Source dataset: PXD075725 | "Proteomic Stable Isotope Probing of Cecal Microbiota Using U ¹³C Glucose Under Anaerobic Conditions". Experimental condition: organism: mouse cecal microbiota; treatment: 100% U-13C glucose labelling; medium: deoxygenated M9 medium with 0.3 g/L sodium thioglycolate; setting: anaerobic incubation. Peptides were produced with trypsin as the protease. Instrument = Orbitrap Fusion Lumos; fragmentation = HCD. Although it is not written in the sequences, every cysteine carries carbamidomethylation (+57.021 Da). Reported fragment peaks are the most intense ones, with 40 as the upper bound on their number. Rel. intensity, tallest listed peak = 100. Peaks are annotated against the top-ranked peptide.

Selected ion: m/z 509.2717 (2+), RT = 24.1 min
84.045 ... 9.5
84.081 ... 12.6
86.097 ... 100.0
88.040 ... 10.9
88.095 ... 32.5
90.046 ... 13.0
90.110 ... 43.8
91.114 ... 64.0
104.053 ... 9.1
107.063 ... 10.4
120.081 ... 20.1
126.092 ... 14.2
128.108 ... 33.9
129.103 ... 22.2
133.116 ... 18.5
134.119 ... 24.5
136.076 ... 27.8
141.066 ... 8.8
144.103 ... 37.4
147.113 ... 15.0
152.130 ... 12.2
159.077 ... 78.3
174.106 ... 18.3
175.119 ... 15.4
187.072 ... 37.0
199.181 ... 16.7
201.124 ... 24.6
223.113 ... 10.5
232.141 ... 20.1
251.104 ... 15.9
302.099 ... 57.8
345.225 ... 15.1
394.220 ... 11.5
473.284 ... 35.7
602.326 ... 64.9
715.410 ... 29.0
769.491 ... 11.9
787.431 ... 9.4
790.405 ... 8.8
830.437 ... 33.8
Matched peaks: 86.097 immonium L/I | 129.103 y1-H2O+ | 147.113 y1+ | 84.081 immonium K-NH3 | 84.045 immonium E-H2O | 790.405 y6+
Leading candidate: INNLEWTK
Estimated probability: 0.25
Observed mass: 1016.529 Da